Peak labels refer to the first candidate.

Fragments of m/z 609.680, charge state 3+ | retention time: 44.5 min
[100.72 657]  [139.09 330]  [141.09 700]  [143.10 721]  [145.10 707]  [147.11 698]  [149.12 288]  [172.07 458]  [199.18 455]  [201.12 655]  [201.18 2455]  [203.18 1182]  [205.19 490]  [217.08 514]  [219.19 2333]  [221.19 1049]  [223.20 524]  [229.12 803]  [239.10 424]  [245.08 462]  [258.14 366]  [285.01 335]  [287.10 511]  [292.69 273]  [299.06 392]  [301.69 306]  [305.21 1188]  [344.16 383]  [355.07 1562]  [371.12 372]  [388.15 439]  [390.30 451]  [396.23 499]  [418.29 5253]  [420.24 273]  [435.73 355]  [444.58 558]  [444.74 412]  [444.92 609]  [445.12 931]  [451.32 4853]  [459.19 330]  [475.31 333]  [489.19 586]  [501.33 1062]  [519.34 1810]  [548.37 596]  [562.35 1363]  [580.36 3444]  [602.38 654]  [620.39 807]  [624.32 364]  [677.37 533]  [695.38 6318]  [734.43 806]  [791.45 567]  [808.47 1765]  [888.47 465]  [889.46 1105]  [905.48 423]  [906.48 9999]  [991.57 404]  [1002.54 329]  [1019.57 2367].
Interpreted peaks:
172.07: internal-NG
201.12: internal-DL-CO
217.08: internal-DE-CO
229.12: internal-DL
245.08: internal-DE
287.10: internal-NGD
305.21: whole tag
388.15: internal-TNGD
390.30: a1
418.29: b1
451.32: y1
501.33: b2-H2O
519.34: b2
562.35: y2-H2O
580.36: y2
602.38: b3-H2O
620.39: b3
677.37: y3-H2O
695.38: y3
734.43: b4
791.45: b5
808.47: y4
888.47: b6-H2O
889.46: b6-NH3
906.48: b6
991.57: a7
1002.54: b7-NH3
1019.57: b7
Plausible peptides: {"[iTRAQ8plex]-LTTNGDLLDEK[iTRAQ8plex]": "99%"}
PTMs: an iTRAQ 8-plex tag on the N-terminus and an iTRAQ 8-plex tag on K11; Monoisotopic mass: 1826.0247 Da; Explained intensity: 68%; Bond coverage: 10 of 10; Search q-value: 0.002; From protein: Growth hormone receptor (Ghr, P16310); Position in protein: 129-139; Measured neutral mass: 1826.018 Da

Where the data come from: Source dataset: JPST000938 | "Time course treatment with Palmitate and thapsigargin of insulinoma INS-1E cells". The origin of the sample is Rattus rattus. The sample: material: INS-1E insulinoma cells; strain: INS-1E. The proteins had been digested by trypsin. Instrument = LTQ Orbitrap Velos; fragmentation = HCD.